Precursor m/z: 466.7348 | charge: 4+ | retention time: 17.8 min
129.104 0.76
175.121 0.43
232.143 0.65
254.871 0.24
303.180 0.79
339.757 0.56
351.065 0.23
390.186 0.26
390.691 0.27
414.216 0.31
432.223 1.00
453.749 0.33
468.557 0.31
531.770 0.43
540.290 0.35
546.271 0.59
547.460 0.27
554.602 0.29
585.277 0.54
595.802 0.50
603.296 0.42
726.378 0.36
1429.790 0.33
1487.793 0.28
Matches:
  KFGQGAHHAAGQAGNEAGR, firm
Calculated monoisotopic mass: 1862.8884 Da; Explained intensity: 60%; Cleavages seen: 10 of 18; Protein's organism: Homo sapiens; Neutral mass: 1862.910 Da
Peak labels: 175.12 is y1, 232.14 is y2, 303.18 is y3, 414.22 is y4-H2O, 432.22 is y4, 468.56 is y15 3+, 531.77 is b11 2+, 546.27 is y5, 585.28 is y6-H2O, 595.80 is b12 2+, 603.30 is y6, 726.38 is b7

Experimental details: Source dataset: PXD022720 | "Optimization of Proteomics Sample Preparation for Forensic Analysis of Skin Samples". Organism of origin: Homo sapiens. Sample details: material: epidermal skin (pooled from donors); extract: ProteaseMAX surfactant; time: 16 h trypsin digestion; digestion temperature: 37 °C. Protease used: trypsin. The peptides were measured on Q Exactive.